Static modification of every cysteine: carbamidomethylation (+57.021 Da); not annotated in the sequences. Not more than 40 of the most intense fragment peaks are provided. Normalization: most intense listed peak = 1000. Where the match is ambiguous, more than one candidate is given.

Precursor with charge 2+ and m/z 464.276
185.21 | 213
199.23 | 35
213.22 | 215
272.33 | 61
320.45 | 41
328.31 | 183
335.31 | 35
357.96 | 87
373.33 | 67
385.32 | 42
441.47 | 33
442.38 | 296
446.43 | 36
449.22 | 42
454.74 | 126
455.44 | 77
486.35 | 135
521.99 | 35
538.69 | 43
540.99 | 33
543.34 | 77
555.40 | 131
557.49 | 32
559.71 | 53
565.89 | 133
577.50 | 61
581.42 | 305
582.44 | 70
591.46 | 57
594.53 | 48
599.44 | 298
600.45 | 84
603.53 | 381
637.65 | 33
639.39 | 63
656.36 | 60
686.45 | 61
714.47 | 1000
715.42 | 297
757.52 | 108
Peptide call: VAAMIGLPR
Assignment confidence: 0.99
Other candidates: nothing close
Mods: none
Cleavages seen: 6 of 8
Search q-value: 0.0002
Measured neutral mass: 926.537 Da
Residues whose order the peaks leave open: V1-A2, P8-R9
Annotated peaks: 272.33 y2, 385.32 y3, 442.38 y4, 555.40 y5, 686.45 y6, 757.52 y7, 373.33 b4, 486.35 b5, 543.34 b6, 656.36 b7, 455.44 prec-H2O 2+

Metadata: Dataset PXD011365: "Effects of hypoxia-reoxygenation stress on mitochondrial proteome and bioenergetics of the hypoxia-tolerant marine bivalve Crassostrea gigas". Organism(s): Magallana gigas. Conditions of this sample: material: gill mitochondria; extract: phosphoprotein-enriched mitochondrial proteins. The sample was digested using trypsin. Fragment masses are of low resolution, good to about 0.5 m/z.